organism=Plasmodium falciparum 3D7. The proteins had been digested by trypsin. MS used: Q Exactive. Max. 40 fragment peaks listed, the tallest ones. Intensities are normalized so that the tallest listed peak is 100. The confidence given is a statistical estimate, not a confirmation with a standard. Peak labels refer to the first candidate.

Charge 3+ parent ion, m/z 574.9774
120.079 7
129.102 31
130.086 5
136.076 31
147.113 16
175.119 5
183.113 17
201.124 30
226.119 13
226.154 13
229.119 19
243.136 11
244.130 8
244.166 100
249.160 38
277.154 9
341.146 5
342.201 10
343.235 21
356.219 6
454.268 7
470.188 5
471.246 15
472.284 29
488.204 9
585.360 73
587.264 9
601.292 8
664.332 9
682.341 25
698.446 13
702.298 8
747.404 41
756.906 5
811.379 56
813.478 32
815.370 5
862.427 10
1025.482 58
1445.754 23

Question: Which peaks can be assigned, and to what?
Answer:
244.17 y2
585.36 y5
1025.48 b9
811.38 b7
813.48 y7
129.10 y1-18
201.12 int. LD-28
472.28 y4
682.34 b6
343.24 y3
229.12 int. LD
183.11 a2
147.11 y1
471.25 int. DILE
226.15 y2-18
698.45 y6
243.14 int. LE
342.20 int. DIL
664.33 b6-18
244.13 int. DK
454.27 y4-18
356.22 int. ILE
130.09 y1-17
756.91 y13^2

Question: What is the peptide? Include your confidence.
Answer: (-17.03)-QVLDKDEVDILEVPK - high

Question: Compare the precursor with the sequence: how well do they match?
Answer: m/z calculated: 574.9769. Resulting error: +0.9 ppm.